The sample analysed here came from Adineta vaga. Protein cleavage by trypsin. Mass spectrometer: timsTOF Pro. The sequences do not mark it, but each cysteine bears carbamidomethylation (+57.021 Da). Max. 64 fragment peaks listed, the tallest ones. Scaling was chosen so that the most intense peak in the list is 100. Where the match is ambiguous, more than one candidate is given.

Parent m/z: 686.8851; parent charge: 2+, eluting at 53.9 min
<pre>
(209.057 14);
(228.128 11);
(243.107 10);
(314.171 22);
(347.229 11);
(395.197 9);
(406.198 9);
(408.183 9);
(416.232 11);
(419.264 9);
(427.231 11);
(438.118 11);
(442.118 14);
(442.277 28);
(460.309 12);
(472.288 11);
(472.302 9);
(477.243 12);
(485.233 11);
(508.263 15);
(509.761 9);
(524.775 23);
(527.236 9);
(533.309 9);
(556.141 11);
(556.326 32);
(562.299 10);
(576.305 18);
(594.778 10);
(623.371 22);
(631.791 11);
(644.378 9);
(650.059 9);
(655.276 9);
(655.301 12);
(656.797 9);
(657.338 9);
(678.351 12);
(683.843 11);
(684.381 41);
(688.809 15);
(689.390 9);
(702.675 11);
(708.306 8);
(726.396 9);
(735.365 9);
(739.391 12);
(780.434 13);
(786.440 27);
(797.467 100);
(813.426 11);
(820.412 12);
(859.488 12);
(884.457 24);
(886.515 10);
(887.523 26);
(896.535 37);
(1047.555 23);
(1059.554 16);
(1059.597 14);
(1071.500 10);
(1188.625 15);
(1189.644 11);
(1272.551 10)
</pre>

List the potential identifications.
ALEYVLQNAPVR (99%)

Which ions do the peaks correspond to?
797.467	y7
684.381	y6
896.535	y8
556.326	y5
442.277	y4
314.171	b3
576.305	b5
1059.597	y9
780.434	y7-NH3
427.231	int LQNA
689.390	b6
406.198	int LEY

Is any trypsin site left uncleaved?
There are none.

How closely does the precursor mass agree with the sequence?
The m/z should be 686.8828 in theory, so the error is +3.3 ppm.

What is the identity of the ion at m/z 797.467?
The annotation at m/z 797.467 is y7, which stands for the last 7 residues (LQNAPVR), charge 1+.